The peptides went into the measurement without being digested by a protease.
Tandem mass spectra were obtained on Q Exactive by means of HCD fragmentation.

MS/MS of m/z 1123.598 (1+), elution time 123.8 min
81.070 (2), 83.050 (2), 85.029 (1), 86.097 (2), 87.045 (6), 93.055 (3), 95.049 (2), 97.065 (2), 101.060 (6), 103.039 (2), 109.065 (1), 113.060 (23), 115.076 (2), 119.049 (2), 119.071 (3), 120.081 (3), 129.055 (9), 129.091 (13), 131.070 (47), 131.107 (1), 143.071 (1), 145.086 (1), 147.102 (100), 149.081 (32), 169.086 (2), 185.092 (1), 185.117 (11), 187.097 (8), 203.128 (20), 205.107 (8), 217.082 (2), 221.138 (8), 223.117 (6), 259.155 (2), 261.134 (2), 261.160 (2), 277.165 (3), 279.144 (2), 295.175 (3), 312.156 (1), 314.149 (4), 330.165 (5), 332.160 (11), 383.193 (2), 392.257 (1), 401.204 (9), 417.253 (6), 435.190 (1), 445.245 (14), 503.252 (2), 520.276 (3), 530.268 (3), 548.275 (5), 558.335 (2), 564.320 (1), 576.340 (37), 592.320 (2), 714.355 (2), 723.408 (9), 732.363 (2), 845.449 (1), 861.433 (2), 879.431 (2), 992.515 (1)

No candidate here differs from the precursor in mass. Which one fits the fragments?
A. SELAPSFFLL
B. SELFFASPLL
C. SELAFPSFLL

C.

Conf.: 90%
Fragment ions: 86.097 (immonium L/I), 120.081 (immonium F), 217.082 (b2), 330.165 (b3), 392.257 (y3), 401.204 (b4), 520.276 (a5), 530.268 (b5-H2O), 548.275 (b5), 558.335 (y5-H2O), 576.340 (y5), 714.355 (b7-H2O), 723.408 (y6), 732.363 (b7), 879.431 (b8), 992.515 (b9)